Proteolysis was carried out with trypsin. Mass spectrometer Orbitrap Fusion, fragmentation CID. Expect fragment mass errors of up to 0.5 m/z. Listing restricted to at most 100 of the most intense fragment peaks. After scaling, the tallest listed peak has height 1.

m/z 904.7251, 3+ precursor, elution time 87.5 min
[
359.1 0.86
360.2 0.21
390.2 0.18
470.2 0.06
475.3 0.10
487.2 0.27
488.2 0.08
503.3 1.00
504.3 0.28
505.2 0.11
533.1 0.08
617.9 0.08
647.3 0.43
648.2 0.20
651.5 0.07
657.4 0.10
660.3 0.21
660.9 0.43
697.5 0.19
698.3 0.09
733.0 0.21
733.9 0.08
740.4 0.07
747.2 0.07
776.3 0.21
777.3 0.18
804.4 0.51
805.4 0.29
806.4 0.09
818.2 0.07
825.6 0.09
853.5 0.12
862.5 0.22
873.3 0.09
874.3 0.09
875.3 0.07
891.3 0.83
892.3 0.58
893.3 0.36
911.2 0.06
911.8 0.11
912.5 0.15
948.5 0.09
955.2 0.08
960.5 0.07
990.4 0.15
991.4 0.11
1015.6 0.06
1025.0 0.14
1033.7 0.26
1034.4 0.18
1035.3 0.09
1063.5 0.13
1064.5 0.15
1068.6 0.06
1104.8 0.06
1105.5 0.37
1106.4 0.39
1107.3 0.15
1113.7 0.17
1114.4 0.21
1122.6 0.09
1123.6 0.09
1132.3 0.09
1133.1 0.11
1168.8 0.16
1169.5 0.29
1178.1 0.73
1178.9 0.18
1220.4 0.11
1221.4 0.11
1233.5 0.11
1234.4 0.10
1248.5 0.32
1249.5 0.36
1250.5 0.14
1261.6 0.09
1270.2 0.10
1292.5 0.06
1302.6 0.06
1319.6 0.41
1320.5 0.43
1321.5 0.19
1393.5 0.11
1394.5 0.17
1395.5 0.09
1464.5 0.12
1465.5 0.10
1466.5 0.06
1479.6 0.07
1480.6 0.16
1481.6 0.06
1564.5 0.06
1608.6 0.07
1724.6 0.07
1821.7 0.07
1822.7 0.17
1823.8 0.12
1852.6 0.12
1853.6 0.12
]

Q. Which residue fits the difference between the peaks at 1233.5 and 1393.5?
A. Spacing 160.0 -> cysteine (C) with carbamidomethylation, residue mass 160.0.

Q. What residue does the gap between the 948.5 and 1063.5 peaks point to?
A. The distance between the peaks is 115.0, which fits the residue mass of aspartate (D), 115.0.

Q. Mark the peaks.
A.
359.1: y_3
487.2: y_4
647.3: y_5
776.3: y_6
891.3: y_7
990.4: y_8
1233.5: y_10
1393.5: y_11
697.5: y_11++
1464.5: y_12
733.0: y_12++
825.6: y_14++
955.2: y_17++
390.2: b_1
503.3: b_2
657.4: b_4
948.5: b_7
1063.5: b_8
1248.5: b_10
1319.6: b_11
660.3: b_11++
1479.6: b_12
740.4: b_12++
1033.7: b_17++
1113.7: b_18++
470.2: y_4-NH3
1302.6: b_11-NH3
475.3: a_2
804.4: b_5 or b_13++
873.3: y_7-H2O or b_6-H2O
911.8: y_16++ or b_15++
1105.5: y_9 or y_20++
360.2: y_3 isotope
488.2: y_4 isotope
504.3: b_2 isotope
648.2: y_5 isotope
892.3: y_7 isotope
991.4: y_8 isotope
1465.5: y_12 isotope

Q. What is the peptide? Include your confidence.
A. [+229.1629]-C[+57.0215]LPGFSGDGQAC[+57.0215]QDVDEC[+57.0215]QPSR
Reliability: confident, 99%

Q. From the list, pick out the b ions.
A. b1, b2, b4, b7, b8, b10, b11, b12, b17 and b18.